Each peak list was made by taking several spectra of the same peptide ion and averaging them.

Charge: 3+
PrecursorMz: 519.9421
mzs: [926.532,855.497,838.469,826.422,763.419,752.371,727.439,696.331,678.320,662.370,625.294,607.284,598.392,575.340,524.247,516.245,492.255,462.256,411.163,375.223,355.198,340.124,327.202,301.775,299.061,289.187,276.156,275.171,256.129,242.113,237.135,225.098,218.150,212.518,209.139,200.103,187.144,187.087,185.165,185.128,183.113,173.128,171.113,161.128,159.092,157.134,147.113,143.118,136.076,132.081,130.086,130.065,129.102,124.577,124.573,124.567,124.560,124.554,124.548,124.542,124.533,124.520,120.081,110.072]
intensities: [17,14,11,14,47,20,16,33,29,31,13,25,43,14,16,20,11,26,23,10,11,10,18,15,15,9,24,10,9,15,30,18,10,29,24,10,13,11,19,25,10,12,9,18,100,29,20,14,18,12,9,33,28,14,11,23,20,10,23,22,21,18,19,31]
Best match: SHDALTAVTSLSVD(me)K
Estimated confidence: 0.98
Modified residues: methylation on D14; Explained intensity: 32%; Backbone bonds with an ion: 13 of 14; Source protein: Large ribosomal subunit protein bL32 (rpmF, P0A7N4); Protein positions: 18-32; Organism: Escherichia coli; Residues whose order the peaks leave open: S1-H2
Matched peaks: 763.419 y7, 696.331 b7, 110.072 imm(H), 662.370 y6, 678.320 b7-H2O, 129.102 y1-H2O, 462.256 y4, 607.284 b6-H2O, 276.156 y2, 411.163 b4, 147.113 y1, 225.098 b2, 524.247 b5, 575.340 y5, 625.294 b6, 375.223 y3, 340.124 b3, 130.086 y1-NH3

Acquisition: The biological source of the sample is Escherichia coli. Method used for fragmentation: HCD.